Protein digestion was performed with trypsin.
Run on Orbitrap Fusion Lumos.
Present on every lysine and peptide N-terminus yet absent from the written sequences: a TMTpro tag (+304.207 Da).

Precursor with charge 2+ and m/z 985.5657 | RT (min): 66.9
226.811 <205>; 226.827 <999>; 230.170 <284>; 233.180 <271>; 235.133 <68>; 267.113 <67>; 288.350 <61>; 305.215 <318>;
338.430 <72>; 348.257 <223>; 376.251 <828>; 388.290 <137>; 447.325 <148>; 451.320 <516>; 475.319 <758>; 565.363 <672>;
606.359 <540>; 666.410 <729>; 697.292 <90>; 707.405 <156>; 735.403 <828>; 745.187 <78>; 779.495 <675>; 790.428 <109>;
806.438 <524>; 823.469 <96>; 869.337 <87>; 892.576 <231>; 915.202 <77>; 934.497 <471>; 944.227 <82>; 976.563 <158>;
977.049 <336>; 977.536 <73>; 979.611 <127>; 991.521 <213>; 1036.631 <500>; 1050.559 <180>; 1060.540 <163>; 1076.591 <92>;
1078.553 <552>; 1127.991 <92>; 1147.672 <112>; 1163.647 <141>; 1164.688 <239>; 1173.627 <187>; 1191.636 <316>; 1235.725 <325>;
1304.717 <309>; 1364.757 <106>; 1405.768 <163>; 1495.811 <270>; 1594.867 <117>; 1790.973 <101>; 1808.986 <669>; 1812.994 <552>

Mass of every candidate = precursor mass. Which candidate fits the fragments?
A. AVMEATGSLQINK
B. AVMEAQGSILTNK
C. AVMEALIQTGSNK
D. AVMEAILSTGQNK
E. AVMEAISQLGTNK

Choose B, AVMEAQGSILTNK. b and y ions matched: 13 for A, 23 for B, 13 for C, 13 for D and 15 for E.

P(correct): 0.99
Labelled peaks: 305.215 = cleaved tag, 348.257 = a1, 376.251 = b1, 447.325 = a2, 451.320 = y1, 475.319 = b2, 565.363 = y2, 606.359 = b3, 666.410 = y3, 707.405 = a4, 735.403 = b4, 779.495 = y4, 806.438 = b5, 892.576 = y5, 934.497 = b6, 976.563 = p-H2O 2+, 977.049 = p-NH3 2+, 979.611 = y6, 991.521 = b7, 1036.631 = y7, 1050.559 = a8, 1060.540 = b8-H2O, 1078.553 = b8, 1147.672 = y8-NH3, 1163.647 = a9, 1164.688 = y8, 1173.627 = b9-H2O, 1191.636 = b9, 1235.725 = y9, 1304.717 = b10, 1364.757 = y10, 1405.768 = b11, 1495.811 = y11, 1594.867 = y12